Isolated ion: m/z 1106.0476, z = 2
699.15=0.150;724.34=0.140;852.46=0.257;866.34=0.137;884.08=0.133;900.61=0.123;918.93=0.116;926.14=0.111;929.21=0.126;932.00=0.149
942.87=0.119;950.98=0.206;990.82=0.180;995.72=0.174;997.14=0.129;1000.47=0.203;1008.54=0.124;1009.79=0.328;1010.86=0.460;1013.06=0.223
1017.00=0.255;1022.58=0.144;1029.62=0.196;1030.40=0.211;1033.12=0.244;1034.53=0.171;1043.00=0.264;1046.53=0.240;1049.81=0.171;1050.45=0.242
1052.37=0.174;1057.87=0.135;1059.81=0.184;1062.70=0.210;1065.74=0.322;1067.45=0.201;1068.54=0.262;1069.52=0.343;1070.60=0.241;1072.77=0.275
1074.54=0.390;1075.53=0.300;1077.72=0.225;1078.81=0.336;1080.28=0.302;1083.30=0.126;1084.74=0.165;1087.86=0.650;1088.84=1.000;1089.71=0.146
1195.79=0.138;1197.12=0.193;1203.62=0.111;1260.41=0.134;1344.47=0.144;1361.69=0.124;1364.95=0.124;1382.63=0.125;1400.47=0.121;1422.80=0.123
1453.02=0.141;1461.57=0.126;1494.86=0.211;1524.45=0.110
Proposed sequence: not identified

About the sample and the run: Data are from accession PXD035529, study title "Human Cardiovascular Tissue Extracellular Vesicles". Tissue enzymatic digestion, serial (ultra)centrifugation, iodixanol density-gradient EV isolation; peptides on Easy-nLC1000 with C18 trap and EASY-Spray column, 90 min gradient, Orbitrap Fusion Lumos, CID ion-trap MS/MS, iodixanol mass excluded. Sample details: organism: Homo sapiens; material: carotid artery tissue extracellular vesicles. Proteolytic enzyme: trypsin. These are CID spectra acquired on Orbitrap Fusion Lumos. Low-resolution MS/MS; allow 0.5 m/z on fragment masses.